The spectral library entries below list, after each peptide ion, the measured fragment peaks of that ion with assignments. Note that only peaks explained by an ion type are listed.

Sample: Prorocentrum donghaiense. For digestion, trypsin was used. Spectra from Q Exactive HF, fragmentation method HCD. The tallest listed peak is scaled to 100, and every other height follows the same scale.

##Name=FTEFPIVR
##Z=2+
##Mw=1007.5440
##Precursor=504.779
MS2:
120.081; 100 [imm F] / 231.113; 30 [b2-H2O] / 760.432; 24 [y6] / 484.327; 23 [y4] / 221.128; 20 [a2] / 631.391; 20 [y5] / 175.119; 18 [y1] / 861.483; 10 [y7] /
249.123; 8 [b2] / 102.055; 6 [imm E] / 467.298; 5 [y4-NH3] / 257.160; 3 [y2-NH3] / 360.155; 3 [b3-H2O] / 378.163; 2 [b3] / 185.165; 2 [internal-IV-CO] / 274.187; 2 [y2] /
387.271; 2 [y3] / 213.158; 1 [internal-IV] / 310.214; 1 [internal-PIV]
Confidence in the match: 99%

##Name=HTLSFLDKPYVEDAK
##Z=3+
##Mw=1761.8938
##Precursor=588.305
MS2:
129.102; 100 [y1-H2O] / 110.071; 89 [imm H] / 218.149; 42 [y2] / 147.112; 31 [y1] / 120.081; 31 [imm F] / 239.113; 29 [b2] / 136.076; 29 [imm Y] / 821.402; 28 [y7] /
130.086; 17 [y1-NH3] / 261.123; 16 [internal-PY] / 233.128; 13 [internal-PY-CO] / 187.143; 12 [internal-TL-CO] / 201.123; 10 [y2-NH3] / 462.217; 6 [y4] / 244.128; 6 [internal-DK] / 200.138; 5 [y2-H2O] /
360.189; 5 [internal-PYV] / 604.259; 5 [internal-PYVED] / 814.410; 4 [b7] / 352.194; 4 [b3] / 568.287; 4 [b5-H2O] / 561.284; 4 [y5] / 796.404; 4 [b7-H2O] / 333.175; 4 [y3] /
215.138; 4 [internal-TL] / 439.223; 4 [b4] / 724.342; 4 [y6] / 261.156; 4 [internal-FL] / 803.395; 3 [y7-H2O]
Confidence in the match: 99%

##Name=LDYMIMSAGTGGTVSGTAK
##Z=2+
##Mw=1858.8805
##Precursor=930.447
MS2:
136.076; 100 [imm Y] / 392.180; 61 [b3] / 1093.543; 48 [y13] / 129.102; 43 [y1-H2O] / 1224.583; 40 [y14] / 935.479; 34 [y11] / 147.113; 28 [y1] / 523.221; 25 [b4] /
463.250; 21 [y5] / 1006.518; 19 [y12] / 410.135; 18 [internal-DYM] / 1206.590; 15 [y14-H2O] / 130.086; 13 [y1-NH3] / 777.405; 12 [y9] / 200.139; 12 [y2-H2O] / 1337.672; 12 [y15] /
229.118; 11 [b2]
Confidence in the match: 99%

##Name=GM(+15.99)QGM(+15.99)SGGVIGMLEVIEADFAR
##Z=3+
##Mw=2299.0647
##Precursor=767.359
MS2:
821.413; 100 [y7] / 708.328; 90 [y6] / 579.287; 69 [y5] / 393.224; 67 [y3] / 243.133; 57 [internal-LE] / 920.484; 56 [y8] / 1049.527; 55 [y9] / 104.053; 47 [imm M] /
175.119; 42 [y1] / 120.081; 39 [imm F] / 508.250; 31 [y4] / 1007.430; 26 [b11] / 1138.470; 23 [b12] / 185.164; 20 [internal-VI-CO] / 246.155; 19 [y2] / 102.055; 16 [imm E] /
837.315; 16 [b9] / 1162.613; 16 [y10] / 215.139; 16 [internal-LE-CO] / 302.151; 15 [internal-IGM] / 431.196; 12 [internal-GMLE] / 201.123; 11 [internal-EV-CO] / 189.069; 11 [internal-GM] / 342.201; 11 [internal-LEV] /
1350.667; 11 [y12] / 245.132; 10 [internal-ML] / 333.123; 9 [b3] / 950.402; 9 [b10] / 217.137; 9 [internal-ML-CO] / 101.071; 9 [imm Q] / 690.318; 9 [y6-H2O] / 213.159; 8 [internal-VI] /
1031.513; 8 [y9-H2O] / 374.173; 4 [internal-MLE] / 205.064; 4 [b2] / 989.419; 4 [b11-H2O] / 773.320; 4 [b9-CH4SO] / 229.118; 4 [internal-EV] / 201.086; 4 [internal-EA] / 738.253; 4 [b8] /
158.093; 4 [y1-NH3] / 1293.666; 4 [y11] / 1120.444; 3 [b12-H2O] / 886.409; 3 [b10-CH4SO] / 819.309; 3 [b9-H2O] / 537.177; 3 [b5] / 691.303; 3 [y6-NH3]
Confidence in the match: 99%